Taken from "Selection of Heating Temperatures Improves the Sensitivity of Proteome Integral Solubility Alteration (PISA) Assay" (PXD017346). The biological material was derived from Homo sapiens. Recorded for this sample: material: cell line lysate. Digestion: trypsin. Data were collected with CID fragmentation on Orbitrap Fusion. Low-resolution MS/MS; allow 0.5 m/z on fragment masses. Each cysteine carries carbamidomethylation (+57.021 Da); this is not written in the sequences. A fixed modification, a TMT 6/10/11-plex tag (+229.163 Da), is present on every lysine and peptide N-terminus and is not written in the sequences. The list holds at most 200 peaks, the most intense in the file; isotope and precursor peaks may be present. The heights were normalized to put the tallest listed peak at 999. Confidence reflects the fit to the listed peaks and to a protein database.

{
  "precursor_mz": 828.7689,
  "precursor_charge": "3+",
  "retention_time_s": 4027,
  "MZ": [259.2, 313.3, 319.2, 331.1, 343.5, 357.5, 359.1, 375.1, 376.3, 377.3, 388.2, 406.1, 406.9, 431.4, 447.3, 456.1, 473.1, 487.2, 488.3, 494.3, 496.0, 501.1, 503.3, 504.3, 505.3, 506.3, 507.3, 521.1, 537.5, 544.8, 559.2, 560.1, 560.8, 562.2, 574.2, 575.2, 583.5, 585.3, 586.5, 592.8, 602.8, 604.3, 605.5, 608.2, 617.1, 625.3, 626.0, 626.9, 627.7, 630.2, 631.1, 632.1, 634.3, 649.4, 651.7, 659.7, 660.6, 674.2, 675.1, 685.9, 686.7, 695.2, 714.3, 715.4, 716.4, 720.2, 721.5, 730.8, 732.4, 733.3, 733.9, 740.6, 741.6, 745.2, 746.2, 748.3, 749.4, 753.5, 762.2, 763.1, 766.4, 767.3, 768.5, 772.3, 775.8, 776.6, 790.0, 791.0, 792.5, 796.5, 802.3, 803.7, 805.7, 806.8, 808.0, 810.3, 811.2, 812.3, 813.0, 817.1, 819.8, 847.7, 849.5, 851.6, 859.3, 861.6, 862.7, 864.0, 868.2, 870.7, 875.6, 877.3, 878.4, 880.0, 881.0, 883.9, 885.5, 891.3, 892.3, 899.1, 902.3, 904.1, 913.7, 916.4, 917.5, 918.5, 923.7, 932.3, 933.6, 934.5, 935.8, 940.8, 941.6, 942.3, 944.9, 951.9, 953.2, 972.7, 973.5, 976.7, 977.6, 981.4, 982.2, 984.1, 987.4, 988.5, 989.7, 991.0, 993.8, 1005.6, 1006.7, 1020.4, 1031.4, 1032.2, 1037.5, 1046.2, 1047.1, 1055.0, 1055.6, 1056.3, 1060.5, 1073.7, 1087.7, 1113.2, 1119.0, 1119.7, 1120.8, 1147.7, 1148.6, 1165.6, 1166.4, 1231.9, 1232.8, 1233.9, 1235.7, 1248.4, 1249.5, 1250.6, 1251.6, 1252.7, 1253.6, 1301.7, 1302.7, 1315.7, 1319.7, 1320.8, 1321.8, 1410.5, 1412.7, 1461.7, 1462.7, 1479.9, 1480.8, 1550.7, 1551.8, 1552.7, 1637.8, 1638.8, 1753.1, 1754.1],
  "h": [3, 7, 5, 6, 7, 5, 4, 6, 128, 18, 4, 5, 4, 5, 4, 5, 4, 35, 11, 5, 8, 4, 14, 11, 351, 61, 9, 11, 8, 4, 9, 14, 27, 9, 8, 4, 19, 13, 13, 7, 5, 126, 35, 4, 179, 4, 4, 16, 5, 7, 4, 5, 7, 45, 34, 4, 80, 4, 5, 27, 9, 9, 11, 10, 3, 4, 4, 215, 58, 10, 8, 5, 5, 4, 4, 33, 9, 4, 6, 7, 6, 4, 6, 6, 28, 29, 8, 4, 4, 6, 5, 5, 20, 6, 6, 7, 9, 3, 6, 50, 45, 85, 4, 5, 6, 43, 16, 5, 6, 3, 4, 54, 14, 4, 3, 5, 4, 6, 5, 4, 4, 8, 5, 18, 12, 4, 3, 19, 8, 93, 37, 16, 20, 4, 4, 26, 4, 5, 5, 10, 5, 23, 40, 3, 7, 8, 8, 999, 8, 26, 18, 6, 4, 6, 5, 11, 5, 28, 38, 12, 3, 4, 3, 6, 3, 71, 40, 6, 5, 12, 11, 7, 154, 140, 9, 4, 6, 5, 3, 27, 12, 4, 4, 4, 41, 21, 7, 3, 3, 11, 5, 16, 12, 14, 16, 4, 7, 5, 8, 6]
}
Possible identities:
- LLEYIEEISCASDQVEK, 0.99
Modifications: only the fixed ones | Monoisotopic mass: 2483.2871 Da | Precursor mass error: -0.9 ppm | From protein: Hyaluronan mediated motility receptor (HMMR, O75330) | Species: Homo sapiens | Neutral mass: 2483.285 Da
Ions assigned: b15++ 991.0 | y2 505.3 | b8++ 617.1 | b8 1232.8 | b8 isotope 1233.9 | y1 376.3 | y3 604.3 | y6 934.5 | y5 847.7 | b9++ 660.6 | b7 1119.7 | y2 isotope 506.3 | y4 732.4 | b5 861.6 | b9 1319.7 | b7 isotope 1120.8 | y2-H2O 487.2 | y3 isotope 605.5 | b16++ 1055.0 | y9 1252.7 | y7 1005.6 | b15-H2O++ 981.4 | b9 isotope 1320.8 | y7 isotope 1006.7 | y1 isotope 377.3 | b5 isotope 862.7 | y9 isotope 1253.6 | y2-H2O isotope 488.3 | y4 isotope 733.3